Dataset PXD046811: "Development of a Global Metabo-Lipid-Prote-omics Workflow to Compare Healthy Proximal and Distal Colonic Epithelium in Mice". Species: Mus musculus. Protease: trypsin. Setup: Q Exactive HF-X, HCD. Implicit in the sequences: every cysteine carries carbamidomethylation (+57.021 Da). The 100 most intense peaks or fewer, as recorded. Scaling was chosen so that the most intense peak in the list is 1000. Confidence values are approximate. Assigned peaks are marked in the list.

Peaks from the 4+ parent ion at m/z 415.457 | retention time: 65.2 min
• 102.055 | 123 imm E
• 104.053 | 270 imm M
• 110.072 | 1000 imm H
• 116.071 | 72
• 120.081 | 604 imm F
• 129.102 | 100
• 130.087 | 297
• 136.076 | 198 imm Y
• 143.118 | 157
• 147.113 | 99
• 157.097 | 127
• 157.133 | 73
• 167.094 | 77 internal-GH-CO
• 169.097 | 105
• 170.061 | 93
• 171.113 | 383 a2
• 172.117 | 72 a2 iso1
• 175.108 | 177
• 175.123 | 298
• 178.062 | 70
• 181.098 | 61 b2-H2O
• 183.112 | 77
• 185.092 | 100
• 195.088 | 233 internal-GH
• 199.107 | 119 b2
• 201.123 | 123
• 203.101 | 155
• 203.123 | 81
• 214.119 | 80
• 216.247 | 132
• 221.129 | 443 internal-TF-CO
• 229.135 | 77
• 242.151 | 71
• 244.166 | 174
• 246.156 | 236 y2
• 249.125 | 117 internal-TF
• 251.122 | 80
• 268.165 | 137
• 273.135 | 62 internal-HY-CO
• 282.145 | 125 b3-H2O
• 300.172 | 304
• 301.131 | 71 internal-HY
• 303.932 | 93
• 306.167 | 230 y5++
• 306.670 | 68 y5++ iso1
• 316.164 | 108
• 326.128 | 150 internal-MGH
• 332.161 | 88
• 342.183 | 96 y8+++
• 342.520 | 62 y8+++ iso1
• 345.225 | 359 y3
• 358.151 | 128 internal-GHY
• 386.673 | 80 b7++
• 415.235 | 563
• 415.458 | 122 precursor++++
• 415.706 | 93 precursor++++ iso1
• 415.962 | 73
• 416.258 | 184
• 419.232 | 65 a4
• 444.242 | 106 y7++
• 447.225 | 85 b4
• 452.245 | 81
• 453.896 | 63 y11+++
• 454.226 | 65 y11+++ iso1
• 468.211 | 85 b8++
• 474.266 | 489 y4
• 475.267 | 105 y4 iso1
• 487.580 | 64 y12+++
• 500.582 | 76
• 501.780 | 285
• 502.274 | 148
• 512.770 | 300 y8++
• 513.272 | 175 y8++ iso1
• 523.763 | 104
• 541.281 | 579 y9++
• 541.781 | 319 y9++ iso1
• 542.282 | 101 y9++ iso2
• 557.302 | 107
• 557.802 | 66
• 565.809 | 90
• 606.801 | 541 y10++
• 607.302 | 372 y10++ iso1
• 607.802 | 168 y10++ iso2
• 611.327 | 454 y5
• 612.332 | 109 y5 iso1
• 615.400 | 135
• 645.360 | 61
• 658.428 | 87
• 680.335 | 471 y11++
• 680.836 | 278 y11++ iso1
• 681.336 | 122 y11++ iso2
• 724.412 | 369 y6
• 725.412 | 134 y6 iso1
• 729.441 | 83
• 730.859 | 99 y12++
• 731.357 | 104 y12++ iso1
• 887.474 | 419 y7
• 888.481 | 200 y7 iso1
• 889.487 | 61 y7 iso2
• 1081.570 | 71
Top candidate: PTTFMGHYLHEVAR
Reliability: 99%
Elemental formula: C75H111N21O20S
Calculated monoisotopic mass: 1657.8035 Da
Matched intensity: 68%
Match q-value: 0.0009
Protein match: Albumin (Alb, P07724)
Organism: Mus musculus
Residues the ladder does not order: P1-T2, A13-R14